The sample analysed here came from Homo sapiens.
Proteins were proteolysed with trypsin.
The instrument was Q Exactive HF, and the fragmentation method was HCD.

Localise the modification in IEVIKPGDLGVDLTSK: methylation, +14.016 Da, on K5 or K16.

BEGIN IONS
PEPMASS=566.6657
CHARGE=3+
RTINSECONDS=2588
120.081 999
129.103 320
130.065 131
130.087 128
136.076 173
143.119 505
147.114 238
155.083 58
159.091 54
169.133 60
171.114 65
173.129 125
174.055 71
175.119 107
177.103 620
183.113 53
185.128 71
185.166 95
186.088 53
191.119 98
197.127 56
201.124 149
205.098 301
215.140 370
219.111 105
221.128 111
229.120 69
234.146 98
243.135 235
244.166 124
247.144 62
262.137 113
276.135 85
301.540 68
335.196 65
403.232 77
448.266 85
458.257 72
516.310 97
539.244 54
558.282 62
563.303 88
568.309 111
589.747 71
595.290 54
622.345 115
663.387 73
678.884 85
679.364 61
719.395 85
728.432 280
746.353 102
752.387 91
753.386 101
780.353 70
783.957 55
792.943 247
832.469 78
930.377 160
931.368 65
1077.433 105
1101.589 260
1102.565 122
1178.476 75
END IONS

The modification is assigned to K5: IEVIK[Methyl]PGDLGVDLTSK. Supporting ion data: y1 at 147.114, y2 at 234.146 and y11 at 1101.589. Fit: K5, not K16.

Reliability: 0.85
Peak identities: 129.103 [y1-H2O] | 130.087 [y1-NH3] | 147.114 [y1] | 215.140 [a2] | 234.146 [y2] | 243.135 [b2] | 335.196 [y3] | 563.303 [y5] | 622.345 [y12²⁺] | 678.884 [y13²⁺] | 719.395 [y7] | 728.432 [y14²⁺] | 792.943 [y15²⁺] | 832.469 [y8] | 1101.589 [y11]